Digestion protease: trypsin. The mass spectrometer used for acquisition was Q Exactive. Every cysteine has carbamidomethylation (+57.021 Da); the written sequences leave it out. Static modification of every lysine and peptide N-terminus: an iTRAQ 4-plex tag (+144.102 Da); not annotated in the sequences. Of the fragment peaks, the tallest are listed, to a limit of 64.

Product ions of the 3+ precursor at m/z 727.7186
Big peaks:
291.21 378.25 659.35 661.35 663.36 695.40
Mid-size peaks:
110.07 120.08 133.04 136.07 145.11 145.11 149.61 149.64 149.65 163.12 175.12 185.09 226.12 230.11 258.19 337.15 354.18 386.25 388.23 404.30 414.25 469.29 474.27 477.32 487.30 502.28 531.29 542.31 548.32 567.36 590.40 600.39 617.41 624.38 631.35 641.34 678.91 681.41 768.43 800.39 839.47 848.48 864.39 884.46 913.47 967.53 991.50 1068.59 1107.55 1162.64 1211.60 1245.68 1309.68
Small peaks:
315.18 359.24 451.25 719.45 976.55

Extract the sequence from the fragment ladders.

The neutral mass is 2180.134 Da for the 3+ precursor at m/z 727.7186.

Stepping through the y ions from the C-terminus, beginning from water plus a proton (19.018):
y1 291.21: +272.19 = K(+144.10)
y2 404.30: +113.09 = L/I
y3 567.36: +163.06 = Y
y4 624.38: +57.02 = G
y5 681.41: +57.03 = G
y6 768.43: +87.02 = S
y7 839.47: +71.04 = A
y? 967.53: +128.06 = possibly Q, or A + G
y? 1068.59: +101.06 = T
Gap from the last y ion to MH+: 1112.55 = an open gap

From the N-terminus, the b series, with one proton (1.007) as its origin:
b1 258.19: +257.18 = L/I with the terminal +144.10
b2 359.24: +101.05 = T
b3 474.27: +115.03 = tentatively D
b4 531.29: +57.02 = G
b5 659.35: +128.06 = Q
b7 884.46: +225.11 = possibly P + Q

Across the two ladders, b 884.46 to the complement of y 1068.59: 229.10 = possibly Q + T

From these steps alone: LT<115.03>GQ<225.11><229.10>T<128.06>ASGGYLK. Each L may be isoleucine.

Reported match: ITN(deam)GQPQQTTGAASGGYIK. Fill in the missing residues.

N(deam) weighs 115.027, for the gap of 115.03.
PQ weighs 225.111, for the gap of 225.11.
QT weighs 229.106, for the gap of 229.10.
GA weighs 128.059, for the gap of 128.06.
Its calculated mass is 2180.132 Da, and the precursor gives 2180.134.

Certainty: near certain
Marked peaks: 136.07 immonium Y, 145.11 intact tag, 230.11 internal TGA, 258.19 b1, 291.21 y1, 354.18 internal QPQ, 359.24 b2, 404.30 y2, 474.27 b3, 531.29 b4, 567.36 y3, 624.38 y4, 631.35 a5, 641.34 b5-H2O, 659.35 b5, 681.41 y5, 768.43 y6, 839.47 y7, 884.46 b7, 967.53 y9, 1068.59 y10